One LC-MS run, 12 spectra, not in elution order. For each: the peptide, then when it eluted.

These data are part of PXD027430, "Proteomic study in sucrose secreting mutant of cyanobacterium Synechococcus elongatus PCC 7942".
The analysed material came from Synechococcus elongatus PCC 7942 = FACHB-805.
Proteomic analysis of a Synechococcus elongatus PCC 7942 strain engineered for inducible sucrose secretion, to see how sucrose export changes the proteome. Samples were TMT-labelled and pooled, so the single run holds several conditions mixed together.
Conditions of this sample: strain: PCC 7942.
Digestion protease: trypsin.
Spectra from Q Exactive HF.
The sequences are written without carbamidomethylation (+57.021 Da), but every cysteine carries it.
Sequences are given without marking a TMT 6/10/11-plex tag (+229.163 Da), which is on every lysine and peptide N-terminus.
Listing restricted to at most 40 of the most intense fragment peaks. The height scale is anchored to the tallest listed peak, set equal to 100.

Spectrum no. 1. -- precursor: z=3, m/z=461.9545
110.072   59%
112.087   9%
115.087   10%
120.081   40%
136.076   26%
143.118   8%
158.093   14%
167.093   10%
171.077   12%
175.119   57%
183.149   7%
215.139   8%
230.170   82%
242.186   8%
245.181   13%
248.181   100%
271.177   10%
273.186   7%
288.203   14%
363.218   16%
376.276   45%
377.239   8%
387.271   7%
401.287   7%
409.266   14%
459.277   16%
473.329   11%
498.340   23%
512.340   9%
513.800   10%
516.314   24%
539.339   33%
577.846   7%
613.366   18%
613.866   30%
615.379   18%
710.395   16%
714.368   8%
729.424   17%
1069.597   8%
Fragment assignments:
y(1) 376.276
y(2) 539.339
b(1) 377.239
b(2)-NH3 516.314
b(3)-NH3 615.379
b(4)-NH3 729.424
imm R-NH3 112.087
imm F 120.081
imm Y 136.076
intact tag 230.170
Sequence: FRVNVYK
Confidence: high
Retention time: 38.1 min

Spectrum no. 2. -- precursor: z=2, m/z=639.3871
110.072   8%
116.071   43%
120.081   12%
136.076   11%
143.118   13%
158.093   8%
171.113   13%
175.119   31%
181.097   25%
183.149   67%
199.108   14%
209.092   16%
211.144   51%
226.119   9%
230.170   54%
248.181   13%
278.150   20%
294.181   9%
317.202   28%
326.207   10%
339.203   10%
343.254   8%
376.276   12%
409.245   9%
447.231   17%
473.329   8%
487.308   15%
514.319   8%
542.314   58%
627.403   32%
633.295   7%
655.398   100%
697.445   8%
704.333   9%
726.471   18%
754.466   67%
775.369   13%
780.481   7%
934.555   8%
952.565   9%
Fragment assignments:
y(1) 116.071
y(3) 326.207
b(1) 317.202
b(3) 542.314
b(4) 655.398
b(5) 754.466
b(7) 952.565
y(2)-H2O 211.144
y(4)-H2O 409.245
b(7)-H2O 934.555
a(3) 514.319
a(4) 627.403
a(5) 726.471
PQL internal 339.203
intact tag 230.170
Sequence: SPQLVPTPLP
Confidence: very high
Retention time: 76.9 min

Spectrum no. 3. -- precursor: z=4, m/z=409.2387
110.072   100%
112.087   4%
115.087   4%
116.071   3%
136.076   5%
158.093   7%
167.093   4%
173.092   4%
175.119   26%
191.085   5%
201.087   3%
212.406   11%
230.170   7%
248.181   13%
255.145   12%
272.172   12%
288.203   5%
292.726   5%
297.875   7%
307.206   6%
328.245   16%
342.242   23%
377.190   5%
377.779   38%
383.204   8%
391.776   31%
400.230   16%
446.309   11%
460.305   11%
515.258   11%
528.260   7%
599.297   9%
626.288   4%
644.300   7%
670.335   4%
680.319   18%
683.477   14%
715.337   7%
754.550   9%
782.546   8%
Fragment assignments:
y(1) 175.119
y(2) 272.172
y(3) 400.230
y(4) 515.258
y(5) 644.300
y(6) 715.337
b(4) 683.477
b(4)^2 342.242
b(5) 782.546
b(5)^2 391.776
b(6)^2 460.305
b(6)^3 307.206
y(1)-NH3 158.093
y(2)-NH3 255.145
y(3)-NH3 383.204
y(5)-H2O 626.288
a(5) 754.550
AE-CO internal 173.092
AE internal 201.087
imm H 110.072
imm R-NH3 112.087
intact tag 230.170
Sequence: RLIAVHAEDQPR
Confidence: very high
Retention time: 19.5 min

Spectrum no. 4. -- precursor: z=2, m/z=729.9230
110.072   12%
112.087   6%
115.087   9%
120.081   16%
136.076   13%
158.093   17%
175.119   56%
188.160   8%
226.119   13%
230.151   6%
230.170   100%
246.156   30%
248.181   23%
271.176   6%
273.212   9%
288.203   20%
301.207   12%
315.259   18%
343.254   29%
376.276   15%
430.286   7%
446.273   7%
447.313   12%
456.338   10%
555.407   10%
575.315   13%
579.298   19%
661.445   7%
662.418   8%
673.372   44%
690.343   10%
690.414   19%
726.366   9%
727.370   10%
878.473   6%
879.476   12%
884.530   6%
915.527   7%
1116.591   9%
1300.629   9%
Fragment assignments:
y(1) 175.119
y(2) 288.203
y(4) 446.273
y(5) 575.315
y(6) 690.343
y(10) 1116.591
b(1) 343.254
b(2) 456.338
b(3) 555.407
b(6) 884.530
y(1)-NH3 158.093
y(2)-NH3 271.176
a(1) 315.259
imm R-NH3 112.087
intact tag 230.170
Sequence: ILVVDDEASIR
Confidence: very high
Retention time: 59.7 min

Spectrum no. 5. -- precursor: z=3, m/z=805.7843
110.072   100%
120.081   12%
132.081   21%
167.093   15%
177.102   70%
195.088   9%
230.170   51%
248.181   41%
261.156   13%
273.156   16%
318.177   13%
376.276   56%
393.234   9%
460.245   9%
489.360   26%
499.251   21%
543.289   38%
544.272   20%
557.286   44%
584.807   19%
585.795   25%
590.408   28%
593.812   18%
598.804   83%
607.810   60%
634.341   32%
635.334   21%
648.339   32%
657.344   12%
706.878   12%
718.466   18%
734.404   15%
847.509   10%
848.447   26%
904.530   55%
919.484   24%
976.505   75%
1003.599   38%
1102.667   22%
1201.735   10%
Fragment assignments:
y(1) 376.276
y(2) 489.360
y(3) 590.408
y(4) 718.466
y(5) 847.509
y(6) 904.530
y(7) 1003.599
y(8) 1102.667
y(9) 1201.735
b(1) 393.234
b(4) 635.334
b(5) 734.404
b(6) 848.447
b(7) 919.484
b(8) 976.505
b(9)^2 557.286
b(10)^2 607.810
b(11)^2 657.344
b(12)^2 706.878
b(10)-H2O^2 598.804
b(11)-H2O^2 648.339
GH-CO internal 167.093
GH internal 195.088
imm H 110.072
intact tag 230.170
Sequence: YQGGVNAGHTVVVGEQTLK
Confidence: very high
Retention time: 42.1 min

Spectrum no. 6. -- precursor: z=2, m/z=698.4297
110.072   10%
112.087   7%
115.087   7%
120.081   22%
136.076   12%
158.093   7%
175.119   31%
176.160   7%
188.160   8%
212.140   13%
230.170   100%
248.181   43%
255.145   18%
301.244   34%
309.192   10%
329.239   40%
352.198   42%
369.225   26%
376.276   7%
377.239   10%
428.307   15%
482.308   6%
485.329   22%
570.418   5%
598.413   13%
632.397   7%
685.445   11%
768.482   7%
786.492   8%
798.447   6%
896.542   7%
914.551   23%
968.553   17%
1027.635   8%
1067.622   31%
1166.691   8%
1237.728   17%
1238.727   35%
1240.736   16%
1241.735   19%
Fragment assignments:
y(1) 175.119
y(3) 369.225
y(4) 482.308
y(7) 798.447
y(9) 968.553
y(10) 1067.622
b(1) 329.239
b(2) 428.307
b(3) 485.329
b(4) 598.413
b(5) 685.445
b(6) 786.492
b(7) 914.551
b(8) 1027.635
y(1)-NH3 158.093
y(2)-NH3 255.145
y(3)-NH3 352.198
b(6)-H2O 768.482
b(7)-H2O 896.542
a(1) 301.244
a(4) 570.418
imm R-NH3 112.087
intact tag 230.170
Sequence: VVGLSTQLPPR
Confidence: very high
Retention time: 52.3 min

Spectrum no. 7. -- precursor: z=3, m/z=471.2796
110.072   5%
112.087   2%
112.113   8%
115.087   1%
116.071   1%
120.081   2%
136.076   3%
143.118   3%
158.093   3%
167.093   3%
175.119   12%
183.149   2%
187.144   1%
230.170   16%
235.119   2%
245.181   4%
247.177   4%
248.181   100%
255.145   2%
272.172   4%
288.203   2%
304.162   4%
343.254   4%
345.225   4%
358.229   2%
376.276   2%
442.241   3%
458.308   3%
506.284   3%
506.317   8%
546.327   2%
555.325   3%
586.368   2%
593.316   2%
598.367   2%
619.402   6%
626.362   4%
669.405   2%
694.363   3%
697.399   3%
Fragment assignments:
y(1) 175.119
y(2) 272.172
y(4) 506.284
y(5) 593.316
y(6) 694.363
b(1) 343.254
b(2) 506.317
b(3) 619.402
y(1)-NH3 158.093
y(2)-NH3 255.145
imm H 110.072
imm R-NH3 112.087
imm Y 136.076
intact tag 230.170
Sequence: LYLVTSPHPR
Confidence: very high
Retention time: 38.6 min

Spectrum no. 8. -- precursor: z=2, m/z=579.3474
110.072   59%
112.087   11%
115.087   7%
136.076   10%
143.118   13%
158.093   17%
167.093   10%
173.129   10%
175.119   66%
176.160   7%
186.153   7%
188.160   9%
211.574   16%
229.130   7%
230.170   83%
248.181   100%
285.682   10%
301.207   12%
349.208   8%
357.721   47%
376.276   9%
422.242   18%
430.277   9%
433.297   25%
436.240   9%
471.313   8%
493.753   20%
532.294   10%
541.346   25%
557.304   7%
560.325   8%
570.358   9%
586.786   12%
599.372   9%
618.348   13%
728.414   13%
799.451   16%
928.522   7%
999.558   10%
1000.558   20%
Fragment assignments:
y(1) 175.119
y(4) 430.277
b(1) 301.207
b(3) 471.313
b(4) 599.372
b(5) 728.414
b(6) 799.451
y(1)-NH3 158.093
y(2)-NH3 229.130
imm R-NH3 112.087
intact tag 230.170
Sequence: AVAQEAIAR
Confidence: very high
Retention time: 25.7 min

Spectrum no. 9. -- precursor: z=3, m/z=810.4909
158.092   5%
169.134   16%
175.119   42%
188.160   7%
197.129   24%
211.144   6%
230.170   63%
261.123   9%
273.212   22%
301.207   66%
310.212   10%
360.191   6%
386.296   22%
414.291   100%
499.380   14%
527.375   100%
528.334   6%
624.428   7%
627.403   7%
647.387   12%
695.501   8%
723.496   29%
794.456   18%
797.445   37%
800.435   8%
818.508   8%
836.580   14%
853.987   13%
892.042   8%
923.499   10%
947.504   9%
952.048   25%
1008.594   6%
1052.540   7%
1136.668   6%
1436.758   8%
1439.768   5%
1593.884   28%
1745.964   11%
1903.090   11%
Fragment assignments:
y(1) 175.119
y(5) 647.387
y(6) 794.456
y(7) 923.499
y(8) 1052.540
y(11) 1593.884
y(11)^2 797.445
y(12)^2 853.987
y(14) 1903.090
y(14)^2 952.048
y(15)^2 1008.594
b(1) 301.207
b(2) 414.291
b(3) 527.375
b(4) 624.428
b(5) 723.496
b(6) 836.580
b(11)^2 818.508
b(12)^2 892.042
y(1)-NH3 158.092
a(1) 273.212
a(2) 386.296
a(3) 499.380
a(5) 695.501
PV-CO internal 169.134
PV internal 197.129
LP internal 211.144
PY internal 261.123
LPV internal 310.212
PYV internal 360.191
PSKEE internal 800.435
PSKEEF internal 947.504
intact tag 230.170
Sequence: ALLPVLPSKEEFPYVIR
Confidence: very high
Retention time: 82.3 min

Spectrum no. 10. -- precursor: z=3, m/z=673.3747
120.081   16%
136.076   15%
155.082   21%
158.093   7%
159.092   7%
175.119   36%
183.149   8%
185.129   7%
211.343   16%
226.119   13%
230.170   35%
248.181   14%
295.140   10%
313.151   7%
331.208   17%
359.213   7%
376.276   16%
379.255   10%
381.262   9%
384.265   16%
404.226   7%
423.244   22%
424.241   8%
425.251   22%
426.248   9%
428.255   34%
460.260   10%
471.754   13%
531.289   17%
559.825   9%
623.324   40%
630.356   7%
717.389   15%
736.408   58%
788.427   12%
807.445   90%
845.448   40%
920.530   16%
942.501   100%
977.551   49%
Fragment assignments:
y(1) 175.119
y(3) 331.208
y(5) 531.289
y(6) 630.356
y(7) 717.389
y(8) 788.427
y(9) 845.448
y(10) 942.501
y(10)^2 471.754
b(1) 359.213
b(2) 460.260
b(3) 623.324
b(4) 736.408
b(5) 807.445
b(6) 920.530
b(7) 977.551
y(1)-NH3 158.093
PG internal 155.082
LA internal 185.129
PGA internal 226.119
PGAS internal 313.151
imm Y 136.076
intact tag 230.170
Sequence: ETYLALGVPGASVAEGVR
Confidence: very high
Retention time: 120.8 min

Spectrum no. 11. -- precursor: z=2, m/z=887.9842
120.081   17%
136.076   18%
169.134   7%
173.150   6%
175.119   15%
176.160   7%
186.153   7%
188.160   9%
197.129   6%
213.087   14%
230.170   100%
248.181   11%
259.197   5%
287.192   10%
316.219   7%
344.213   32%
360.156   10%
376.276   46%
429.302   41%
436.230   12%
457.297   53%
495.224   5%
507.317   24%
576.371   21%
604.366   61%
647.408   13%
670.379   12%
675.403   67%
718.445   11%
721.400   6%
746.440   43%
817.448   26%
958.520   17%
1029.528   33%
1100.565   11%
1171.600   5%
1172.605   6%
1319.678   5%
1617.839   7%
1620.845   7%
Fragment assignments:
y(1) 376.276
y(2) 507.317
y(3) 670.379
y(4) 817.448
y(6) 1029.528
y(7) 1100.565
y(8) 1171.600
b(1) 287.192
b(2) 344.213
b(3) 457.297
b(4) 604.366
b(5) 675.403
b(6) 746.440
b(8) 958.520
a(1) 259.197
a(2) 316.219
a(3) 429.302
a(4) 576.371
a(5) 647.408
a(6) 718.445
PD internal 213.087
PDF internal 360.156
imm F 120.081
imm Y 136.076
intact tag 230.170
y(8) 13C 1172.605
Sequence: GGLFAAPDFYMK
Confidence: very high
Retention time: 80.4 min

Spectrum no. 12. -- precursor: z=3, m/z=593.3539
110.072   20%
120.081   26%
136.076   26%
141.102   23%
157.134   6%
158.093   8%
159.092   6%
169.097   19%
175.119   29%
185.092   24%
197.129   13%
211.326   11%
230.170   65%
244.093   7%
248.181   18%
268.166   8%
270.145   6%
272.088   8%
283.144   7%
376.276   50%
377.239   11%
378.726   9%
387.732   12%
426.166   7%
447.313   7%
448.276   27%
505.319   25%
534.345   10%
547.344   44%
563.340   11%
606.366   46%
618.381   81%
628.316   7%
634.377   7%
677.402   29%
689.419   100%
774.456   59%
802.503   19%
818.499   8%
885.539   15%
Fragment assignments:
y(1) 376.276
y(2) 505.319
y(3) 606.366
y(4) 677.402
y(5) 774.456
y(5)^2 387.732
b(1) 377.239
b(2) 448.276
b(3) 547.344
b(4) 618.381
b(5) 689.419
b(6) 802.503
y(5)-H2O^2 378.726
b(7)-H2O 885.539
PA-CO internal 141.102
PA internal 169.097
TPA internal 270.145
imm F 120.081
intact tag 230.170
Sequence: FAVAALTTPATEK
Confidence: very high
Retention time: 65.3 min